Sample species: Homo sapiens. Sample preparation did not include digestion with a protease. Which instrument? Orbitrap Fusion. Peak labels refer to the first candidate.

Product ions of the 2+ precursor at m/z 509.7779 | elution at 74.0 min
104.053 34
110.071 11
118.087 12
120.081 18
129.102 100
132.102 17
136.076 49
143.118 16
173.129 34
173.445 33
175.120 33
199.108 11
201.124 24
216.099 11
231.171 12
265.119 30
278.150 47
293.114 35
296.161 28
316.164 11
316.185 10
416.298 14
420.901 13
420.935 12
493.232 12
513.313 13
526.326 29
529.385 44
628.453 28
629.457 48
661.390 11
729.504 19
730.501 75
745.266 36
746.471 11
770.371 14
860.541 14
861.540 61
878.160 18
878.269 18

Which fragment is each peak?
  118.087 y1+
  231.171 y2+
  526.326 y5+
  293.114 b2+
  493.232 b4+
  770.371 b7-H2O+
  265.119 a2+
  136.076 imm Y

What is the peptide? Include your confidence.
YEVTPPTLV
Confidence: 98%
Probably mixed in: GVMTVLIKR [z=2] - y1+ 175.120, y3+ 416.298, y4+ 529.385, y5+ 628.453, y6+ 729.504, y7+ 860.541